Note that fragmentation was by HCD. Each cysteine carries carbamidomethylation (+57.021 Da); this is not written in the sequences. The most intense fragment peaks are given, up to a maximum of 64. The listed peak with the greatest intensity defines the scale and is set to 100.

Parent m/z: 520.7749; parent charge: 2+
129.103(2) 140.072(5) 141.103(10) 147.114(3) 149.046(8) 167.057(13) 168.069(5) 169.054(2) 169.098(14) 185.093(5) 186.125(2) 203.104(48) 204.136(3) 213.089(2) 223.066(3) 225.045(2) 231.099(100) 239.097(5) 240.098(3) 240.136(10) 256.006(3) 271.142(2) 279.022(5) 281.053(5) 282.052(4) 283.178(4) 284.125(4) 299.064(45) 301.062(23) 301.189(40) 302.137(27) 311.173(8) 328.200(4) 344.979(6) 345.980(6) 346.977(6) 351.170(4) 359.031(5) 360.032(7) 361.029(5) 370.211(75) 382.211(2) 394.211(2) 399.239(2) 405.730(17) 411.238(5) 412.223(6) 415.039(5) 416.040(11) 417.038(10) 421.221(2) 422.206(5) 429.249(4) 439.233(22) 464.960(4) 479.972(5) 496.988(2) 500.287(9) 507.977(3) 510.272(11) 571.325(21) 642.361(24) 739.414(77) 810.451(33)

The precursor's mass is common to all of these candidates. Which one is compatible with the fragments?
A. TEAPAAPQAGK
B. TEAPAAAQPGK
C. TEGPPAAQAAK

It is B, TEAPAAAQPGK. Ion types: b and y; matched: 11 for A, 13 for B and 4 for C.

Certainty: 99%
Peaks accounted for:
  129.10 y1-H2O
  141.10 int. AP-CO
  147.11 y1
  169.10 int. AP
  186.13 y2-H2O
  203.10 a2
  204.14 y2
  213.09 b2-H2O
  231.10 b2
  240.14 int. APA
  271.14 int. AAQ
  283.18 y3-H2O
  284.13 b3-H2O
  301.19 y3
  302.14 b3
  311.17 int. APAA
  370.21 y8(2+)
  405.73 y9(2+)
  411.24 y4-H2O
  412.22 y4-NH3
  429.25 y4
  439.23 int. PAAAQ
  500.29 y5
  571.33 y6
  642.36 y7
  739.41 y8
  810.45 y9